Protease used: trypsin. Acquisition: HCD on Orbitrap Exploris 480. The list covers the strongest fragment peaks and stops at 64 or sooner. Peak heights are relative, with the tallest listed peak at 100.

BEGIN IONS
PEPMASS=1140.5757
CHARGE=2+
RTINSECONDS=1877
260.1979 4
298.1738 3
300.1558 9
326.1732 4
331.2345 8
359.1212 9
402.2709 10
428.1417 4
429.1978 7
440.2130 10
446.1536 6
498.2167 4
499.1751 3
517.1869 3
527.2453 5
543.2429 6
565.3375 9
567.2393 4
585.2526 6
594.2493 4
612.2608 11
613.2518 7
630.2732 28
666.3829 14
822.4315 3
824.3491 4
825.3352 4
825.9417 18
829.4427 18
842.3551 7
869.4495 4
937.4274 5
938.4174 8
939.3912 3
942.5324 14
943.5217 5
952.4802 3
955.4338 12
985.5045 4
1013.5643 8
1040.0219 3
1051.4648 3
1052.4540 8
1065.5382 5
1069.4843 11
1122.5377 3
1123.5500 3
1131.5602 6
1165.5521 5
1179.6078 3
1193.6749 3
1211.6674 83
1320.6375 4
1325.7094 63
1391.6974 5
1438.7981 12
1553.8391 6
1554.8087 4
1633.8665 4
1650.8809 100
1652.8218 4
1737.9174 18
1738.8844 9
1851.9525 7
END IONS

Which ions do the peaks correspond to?
y15: 1650.8809
y11: 1211.6674
y12: 1325.7094
b6: 630.2732
y15 2+: 825.9417
y7: 829.4427
y16: 1737.9174
y8: 942.5324
y6: 666.3829
y13: 1438.7981
b9: 955.4338
b10: 1069.4843
b6-H2O: 612.2608
y4: 402.2709
int. PDIN: 440.2130
y5: 565.3375
int. DEN: 359.1212
b3: 300.1558
b10-NH3: 1052.4540
y9: 1013.5643
b9-NH3: 938.4174
y3: 331.2345
b6-NH3: 613.2518
b8: 842.3551
y17: 1851.9525
b4: 429.1978
y14: 1553.8391
b5: 543.2429
int. DENS: 446.1536
parent-H2O 2+: 1131.5602
b9-H2O: 937.4274
y16 2+: 869.4495
y15-NH3: 1633.8665
int. PDI: 326.1732
b8-NH3: 825.3352
y2: 260.1979
b8-H2O: 824.3491
b10-H2O: 1051.4648

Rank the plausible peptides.
ALDENSPDINPTALYTYAAIK
Estimated confidence: 0.99